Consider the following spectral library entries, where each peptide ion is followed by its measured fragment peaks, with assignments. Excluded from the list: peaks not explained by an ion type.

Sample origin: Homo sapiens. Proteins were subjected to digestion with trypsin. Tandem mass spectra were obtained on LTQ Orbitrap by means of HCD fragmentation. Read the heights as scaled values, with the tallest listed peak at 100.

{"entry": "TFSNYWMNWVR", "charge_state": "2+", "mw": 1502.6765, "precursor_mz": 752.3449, "peakList": [[120.080, 26, "immonium F"], [136.075, 17, "immonium Y"], [159.092, 8, "immonium W"], [175.118, 19, "y1"], [202.083, 9, "internal-SN"], [221.128, 100, "a2"], [249.123, 31, "b2"], [274.188, 8, "y2"], [336.156, 5, "b3"], [365.144, 7, "internal-SNY"], [432.187, 6, "b4-18"], [450.203, 4, "b4"], [460.266, 13, "y3"], [574.312, 25, "y4"], [596.236, 5, "b5-17"], [705.349, 51, "y5"], [743.831, 7, "prec-17^2+"], [891.429, 95, "y6"], [1054.493, 36, "y7"], [1168.534, 34, "y8"], [1255.567, 73, "y9"]]}
Match confidence: almost certain, 99%